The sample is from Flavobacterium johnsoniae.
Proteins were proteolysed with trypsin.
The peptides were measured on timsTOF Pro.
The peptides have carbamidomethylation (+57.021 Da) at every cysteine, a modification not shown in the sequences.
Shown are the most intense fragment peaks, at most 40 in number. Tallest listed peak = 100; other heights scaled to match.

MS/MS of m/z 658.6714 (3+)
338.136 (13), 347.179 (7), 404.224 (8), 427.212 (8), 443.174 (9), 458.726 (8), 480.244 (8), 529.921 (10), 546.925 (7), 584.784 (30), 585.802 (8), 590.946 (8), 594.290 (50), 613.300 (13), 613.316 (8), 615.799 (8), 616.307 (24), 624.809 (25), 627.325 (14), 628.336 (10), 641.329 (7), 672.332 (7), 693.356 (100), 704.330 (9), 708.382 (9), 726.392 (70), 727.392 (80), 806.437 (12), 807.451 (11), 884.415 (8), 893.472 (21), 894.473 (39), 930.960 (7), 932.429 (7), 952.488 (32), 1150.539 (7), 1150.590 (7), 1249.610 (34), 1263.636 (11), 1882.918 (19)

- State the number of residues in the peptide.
  The peptide has 18 residues.

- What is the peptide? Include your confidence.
  1. ISFAHAVPEESIVNFEGK - 99%

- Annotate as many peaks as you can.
  480.244	y4
594.290	y5 +N
693.356	y6 +V
347.179	y6++
806.437	y7 +I
893.472	y8 +S
624.809	y11++ +PEE
930.960	y17++
627.325	b6
726.392	b7 +V
952.488	b9 +PE
584.784	b11++ +ES
641.329	b12++ +I
615.799	y11-H2O++
708.382	b7-H2O
1263.636	b12-H2O
443.174	int. PEES

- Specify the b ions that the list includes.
  b6, b7, b9, b11 and b12.